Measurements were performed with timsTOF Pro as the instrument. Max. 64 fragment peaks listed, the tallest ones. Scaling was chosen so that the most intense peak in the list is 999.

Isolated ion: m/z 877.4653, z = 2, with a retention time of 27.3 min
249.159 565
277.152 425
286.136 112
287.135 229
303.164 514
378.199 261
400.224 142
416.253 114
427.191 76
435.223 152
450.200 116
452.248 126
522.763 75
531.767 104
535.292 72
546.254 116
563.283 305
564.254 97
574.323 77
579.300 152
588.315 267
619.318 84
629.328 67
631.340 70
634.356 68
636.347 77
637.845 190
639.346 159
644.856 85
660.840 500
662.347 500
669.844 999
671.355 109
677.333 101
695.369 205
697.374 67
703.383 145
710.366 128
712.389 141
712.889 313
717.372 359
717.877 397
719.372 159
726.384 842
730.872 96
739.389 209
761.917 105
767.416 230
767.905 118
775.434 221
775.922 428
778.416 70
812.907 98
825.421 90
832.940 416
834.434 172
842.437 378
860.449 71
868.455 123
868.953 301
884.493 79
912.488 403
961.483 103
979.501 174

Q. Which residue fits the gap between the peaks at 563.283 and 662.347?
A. The residue mass of valine (V) is 99.068, which matches the gap of 99.064.

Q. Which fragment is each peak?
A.
| m/z | ion |
|---|---|
| 669.844 | b_13^2 |
| 726.384 | b_14^2 |
| 249.159 | a_2 |
| 303.164 | y_3 |
| 660.840 | b_13-H2O^2 |
| 662.347 | b_6 |
| 775.922 | b_15^2 |
| 277.152 | b_2 |
| 832.940 | b_16^2 |
| 912.488 | b_8 |
| 717.877 | b_14-NH3^2 |
| 842.437 | y_9 |
| 717.372 | b_14-H2O^2 |
| 563.283 | b_5 |
| 868.953 | precursor-NH3^2 |
| 378.199 | b_3 |
| 767.416 | b_15-NH3^2 |
| 287.135 | internal TGQ |
| 775.434 | b_7 |
| 739.389 | y_15^2 |
| 979.501 | y_10 |
| 435.223 | b_4 |
| 868.455 | precursor-H2O^2 |
| 546.254 | b_5-NH3 |
| 416.253 | y_4 |
| 286.136 | y_3-NH3 |
| 961.483 | y_10-H2O |
| 730.872 | y_15-NH3^2 |
| 825.421 | y_9-NH3 |
| 619.318 | b_12^2 |
| 884.493 | a_8 |
| 574.323 | y_6 |
| 427.191 | internal PNGGT |
| 631.340 | y_7 |
| 634.356 | a_6 |

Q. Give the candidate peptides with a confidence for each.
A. YITGQVLHPNGGTIVNA
Reliability: high, 99%

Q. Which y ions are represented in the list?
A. y3, y4, y6, y7, y9, y10 and y15.

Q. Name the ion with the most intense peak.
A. m/z 669.844 represents b_13^2, namely the first 13 residues (YITGQVLHPNGGT), charge 2+.

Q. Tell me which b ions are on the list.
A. b2, b3, b4, b5, b6, b7, b8, b12, b13, b14, b15 and b16.